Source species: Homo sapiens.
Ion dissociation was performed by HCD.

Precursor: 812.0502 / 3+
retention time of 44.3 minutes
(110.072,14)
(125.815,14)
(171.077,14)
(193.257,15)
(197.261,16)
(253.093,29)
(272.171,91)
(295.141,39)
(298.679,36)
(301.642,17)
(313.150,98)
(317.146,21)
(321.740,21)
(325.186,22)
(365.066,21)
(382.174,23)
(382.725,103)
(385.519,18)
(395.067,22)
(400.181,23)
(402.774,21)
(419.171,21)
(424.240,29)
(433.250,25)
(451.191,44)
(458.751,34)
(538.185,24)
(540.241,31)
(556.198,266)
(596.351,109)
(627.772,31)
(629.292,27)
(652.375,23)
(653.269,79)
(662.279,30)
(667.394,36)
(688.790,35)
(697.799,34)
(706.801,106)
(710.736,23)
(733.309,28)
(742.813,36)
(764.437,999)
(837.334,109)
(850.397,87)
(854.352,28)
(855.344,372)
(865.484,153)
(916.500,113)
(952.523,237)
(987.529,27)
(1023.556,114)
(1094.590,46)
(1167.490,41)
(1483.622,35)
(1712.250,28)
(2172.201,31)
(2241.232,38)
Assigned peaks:
m/z 272.171: y2+
m/z 596.351: y5+
m/z 298.679: y5++
m/z 667.394: y6+
m/z 764.437: y7+
m/z 382.725: y7++
m/z 865.484: y8+
m/z 433.250: y8++
m/z 952.523: y9+
m/z 1023.556: y10+
m/z 1094.590: y11+
m/z 253.093: b2+
m/z 854.352: b8+
m/z 424.240: y8-H2O++
m/z 538.185: b5-NH3+
m/z 837.334: b8-NH3+
m/z 419.171: b8-NH3++
m/z 662.279: b13-NH3++
m/z 697.799: b14-NH3++
m/z 733.309: b15-NH3++
m/z 295.141: internal SQP-H2O
m/z 313.150: internal SQP
m/z 317.146: internal SSAA
m/z 325.186: internal PNL
m/z 400.181: internal SSQP
m/z 110.072: H immonium
Peptide candidates:
1. HDSSQPTTPSQSSAASTPAPNLPR, strong
PTMs: none
Intensity explained: 59%
Stretches of unproven order: H1-D2, S3-T8, P9-S13, P20-L22, P23-R24